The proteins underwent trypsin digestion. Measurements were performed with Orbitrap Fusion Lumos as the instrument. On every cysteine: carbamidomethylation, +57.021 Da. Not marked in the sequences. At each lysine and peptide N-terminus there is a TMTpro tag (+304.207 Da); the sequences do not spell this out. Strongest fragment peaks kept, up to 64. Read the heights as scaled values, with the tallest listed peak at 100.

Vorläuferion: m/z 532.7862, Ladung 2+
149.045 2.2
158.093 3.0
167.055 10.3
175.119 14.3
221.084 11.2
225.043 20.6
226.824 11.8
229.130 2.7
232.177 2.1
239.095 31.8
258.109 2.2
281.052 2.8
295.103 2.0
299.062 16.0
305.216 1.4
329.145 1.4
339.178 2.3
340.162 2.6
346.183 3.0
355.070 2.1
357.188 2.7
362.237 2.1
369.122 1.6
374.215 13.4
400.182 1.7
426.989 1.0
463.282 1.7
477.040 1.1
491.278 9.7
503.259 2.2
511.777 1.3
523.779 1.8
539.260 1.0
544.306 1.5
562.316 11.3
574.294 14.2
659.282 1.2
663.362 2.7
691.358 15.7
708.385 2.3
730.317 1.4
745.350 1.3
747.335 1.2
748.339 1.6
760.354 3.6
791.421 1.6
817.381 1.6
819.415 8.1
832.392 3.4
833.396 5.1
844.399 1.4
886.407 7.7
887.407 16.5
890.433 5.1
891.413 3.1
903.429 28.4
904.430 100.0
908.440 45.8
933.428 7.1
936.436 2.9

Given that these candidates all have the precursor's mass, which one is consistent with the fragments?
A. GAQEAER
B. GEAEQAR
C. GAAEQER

Which one? B, GEAEQAR.

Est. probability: 98%
Assignments:
691.36 b4
175.12 y1
574.29 y5
374.22 y3
562.32 b3
491.28 b2
819.42 b5
158.09 y1-17
663.36 a4
229.13 y2-17
357.19 y3-17
503.26 y4
362.24 b1
523.78 p-18(2+)
400.18 internal-AEQA
463.28 a2
791.42 a5
544.31 b3-18
305.22 cleaved tag
329.15 internal-AEQ